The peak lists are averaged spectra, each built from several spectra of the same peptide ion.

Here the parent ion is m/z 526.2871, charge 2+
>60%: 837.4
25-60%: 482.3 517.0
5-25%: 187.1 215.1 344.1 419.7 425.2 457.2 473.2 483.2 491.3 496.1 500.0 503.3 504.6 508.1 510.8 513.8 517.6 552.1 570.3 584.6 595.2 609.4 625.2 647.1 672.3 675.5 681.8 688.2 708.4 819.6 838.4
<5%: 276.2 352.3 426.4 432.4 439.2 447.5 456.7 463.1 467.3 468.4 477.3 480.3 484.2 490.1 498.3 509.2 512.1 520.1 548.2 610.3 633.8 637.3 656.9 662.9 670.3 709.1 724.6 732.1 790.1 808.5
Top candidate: TIELIGYDK
How sure: secure, 99%
Other possibilities: -
Modified residues: none
Elemental formula: C48H78N10O16
Monoisotopic mass: 1050.5597 Da
Protein: DNA-directed RNA polymerase III subunit RPC2 (rpc2, Q10233)
Position in protein: 753-761
Residues whose order the peaks leave open: T1-I2, Y7-K9
Explained peaks: {"425.2": "y3", "482.3": "y4", "595.2": "y5", "708.4": "y6", "837.4": "y7", "215.1": "b2", "344.1": "b3", "457.2": "b4", "570.3": "b5", "439.2": "b4-H2O", "609.4": "b6-H2O", "187.1": "a2", "517.0": "precursor-H2O^2+", "483.2": "y4 iso1", "838.4": "y7 iso1"}

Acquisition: organism=Schizosaccharomyces pombe. For these spectra the fragmentation method was CID. Low-resolution MS/MS; allow 0.5 m/z on fragment masses.